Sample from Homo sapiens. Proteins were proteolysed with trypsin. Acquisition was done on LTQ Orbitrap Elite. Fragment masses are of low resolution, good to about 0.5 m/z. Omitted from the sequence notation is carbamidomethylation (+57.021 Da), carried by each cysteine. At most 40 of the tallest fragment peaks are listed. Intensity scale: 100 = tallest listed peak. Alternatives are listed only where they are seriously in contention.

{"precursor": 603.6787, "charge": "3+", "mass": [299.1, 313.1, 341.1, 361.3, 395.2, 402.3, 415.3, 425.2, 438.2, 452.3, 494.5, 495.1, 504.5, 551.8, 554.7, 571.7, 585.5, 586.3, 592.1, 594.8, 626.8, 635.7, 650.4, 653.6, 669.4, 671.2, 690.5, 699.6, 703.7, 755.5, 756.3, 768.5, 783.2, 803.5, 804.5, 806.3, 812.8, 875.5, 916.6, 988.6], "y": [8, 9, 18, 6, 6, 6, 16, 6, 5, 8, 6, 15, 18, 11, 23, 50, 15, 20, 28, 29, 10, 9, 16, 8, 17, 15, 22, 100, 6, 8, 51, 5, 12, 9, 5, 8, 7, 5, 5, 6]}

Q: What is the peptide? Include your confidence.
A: QGILGAQPQLIFQPHR(+6.02) (99%)

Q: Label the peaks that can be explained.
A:
b3: 299.1
b4-NH3: 395.2
y6++: 402.3
y3: 415.3
b9-H2O++: 438.2
b5-NH3: 452.3
y9++: 571.7
y10++: 635.7
b7-H2O: 650.4
y11++: 671.2
y5: 690.5
y12++: 699.6
y13++: 756.3
y6: 803.5
y6 isotope: 804.5
y14++: 812.8
b9-H2O: 875.5
y7: 916.6
b10-H2O: 988.6

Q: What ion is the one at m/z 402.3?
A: The signal at m/z 402.3 corresponds to y6++, namely the last 6 residues (IFQPHR), charge 2+.

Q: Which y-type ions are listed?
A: y3, y5, y6, y7, y9, y10, y11, y12, y13 and y14.

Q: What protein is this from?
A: Cell cycle and apoptosis regulator protein 2 (CCAR2, Q8N163), residues 139 to 154.

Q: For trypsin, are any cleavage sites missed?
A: There are none.